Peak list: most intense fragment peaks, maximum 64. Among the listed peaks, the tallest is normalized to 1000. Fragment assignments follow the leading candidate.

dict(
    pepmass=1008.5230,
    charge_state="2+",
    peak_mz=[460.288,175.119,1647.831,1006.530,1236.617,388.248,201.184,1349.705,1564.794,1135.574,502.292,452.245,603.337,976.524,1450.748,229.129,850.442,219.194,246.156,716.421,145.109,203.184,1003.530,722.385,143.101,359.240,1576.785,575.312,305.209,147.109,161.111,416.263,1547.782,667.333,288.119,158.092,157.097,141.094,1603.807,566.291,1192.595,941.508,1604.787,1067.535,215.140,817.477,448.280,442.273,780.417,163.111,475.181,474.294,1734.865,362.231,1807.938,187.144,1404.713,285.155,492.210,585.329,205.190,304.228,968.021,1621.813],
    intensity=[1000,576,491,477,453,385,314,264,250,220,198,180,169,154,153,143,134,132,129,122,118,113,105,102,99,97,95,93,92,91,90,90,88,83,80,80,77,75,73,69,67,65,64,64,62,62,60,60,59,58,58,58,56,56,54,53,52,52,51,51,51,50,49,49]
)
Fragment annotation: 175.119: y_1 | 246.156: y_2 | 359.240: y_3 | 460.288: y_4 | 575.312: y_5 | 722.385: y_6 | 850.442: y_7 | 1006.530: y_9 | 1135.574: y_10 | 1236.617: y_11 | 1349.705: y_12 | 1450.748: y_13 | 1564.794: y_14 | 452.245: b_1 | 566.291: b_2 | 667.333: b_3 | 780.417: b_4 | 1067.535: b_7 | 158.092: y_1-NH3 | 229.129: y_2-NH3 | 442.273: y_4-H2O | 1547.782: y_14-NH3 | 502.292: b_2-CH4SO | 603.337: b_3-CH4SO | 716.421: b_4-CH4SO | 817.477: b_5-CH4SO | 1003.530: b_7-CH4SO | 976.524: parent-CH4SO^2+ | 157.097: int GV | 187.144: int TI-CO | 215.140: int TI | 285.155: int GVQ | 288.119: int TEG | 492.210: int QFDT
Peptide: [iTRAQ8plex]-M[Oxidation]NTITEGVQFDTIAR 99%
Monoisotopic mass: 2015.0300 Da
Bond coverage: 14 of 14
Order not fixed by the main ion series: none

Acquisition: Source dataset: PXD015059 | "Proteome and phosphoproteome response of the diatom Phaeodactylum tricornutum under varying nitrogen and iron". The material is from Phaeodactylum tricornutum. Recorded for this sample: material: cells. The proteins were cleaved with trypsin. The mass spectrometer used for acquisition was LTQ Orbitrap Velos.